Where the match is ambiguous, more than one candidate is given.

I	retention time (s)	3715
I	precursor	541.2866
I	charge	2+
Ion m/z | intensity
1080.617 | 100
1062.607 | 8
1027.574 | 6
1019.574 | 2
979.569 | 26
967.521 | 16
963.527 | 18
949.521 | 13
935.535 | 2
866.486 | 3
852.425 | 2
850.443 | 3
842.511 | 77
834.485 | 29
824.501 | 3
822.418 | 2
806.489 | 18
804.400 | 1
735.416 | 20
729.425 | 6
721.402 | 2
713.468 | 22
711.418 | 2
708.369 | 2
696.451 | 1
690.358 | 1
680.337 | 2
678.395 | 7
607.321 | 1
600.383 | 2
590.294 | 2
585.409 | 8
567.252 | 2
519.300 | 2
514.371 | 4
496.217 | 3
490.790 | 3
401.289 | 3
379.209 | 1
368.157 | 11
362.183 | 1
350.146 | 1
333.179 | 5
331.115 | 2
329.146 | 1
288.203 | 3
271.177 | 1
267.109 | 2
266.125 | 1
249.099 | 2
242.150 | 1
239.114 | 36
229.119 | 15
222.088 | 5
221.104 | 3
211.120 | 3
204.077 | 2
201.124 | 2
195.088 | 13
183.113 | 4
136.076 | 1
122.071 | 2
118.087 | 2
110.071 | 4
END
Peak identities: 266.125: b2 +QH | 379.209: b3 +L | 607.321: b5 +LD | 708.369: b6 +T | 822.418: b7 +N | 242.150: y2-18 | 249.099: b2-17 | 362.183: b3-17 | 590.294: b5-17 | 690.358: b6-18 | 804.400: b7-18 | 110.071: Imm-H
ID: QHLLDTNQL (confidence 90%)
Modified residues: none | Elemental formula: C46H76N14O16 | Calculated mass: 1080.5564 Da | Precursor mass error: +2.1 ppm | Explained intensity: 4% | Backbone bonds with an ion: 5 of 8 | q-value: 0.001 | Protein's organism: Homo sapiens | Measured neutral mass: 1080.559 Da
Apparently also in the isolation window: THEQAILRL, charge 2, m/z 540.81; its peaks: 239.114: b2 | 288.203: y2 | 368.157: b3 | 401.289: y3 | 496.217: b4 | 514.371: y4 | 567.252: b5 | 585.409: y5 | 680.337: b6 | 713.468: y6 | 842.511: y7 | 949.521: b8 | 979.569: y8

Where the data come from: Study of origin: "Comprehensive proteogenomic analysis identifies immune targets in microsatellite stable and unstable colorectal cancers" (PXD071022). Sample from Homo sapiens. The sample: material: primary tumor tissue (colon); clinical group: colorectal adenocarcinoma; extract: HLA class I peptides (W6/32 immunoprecipitation). The peptides under study were measured in the absence of a protease digestion step. The instrument was Orbitrap Ascend.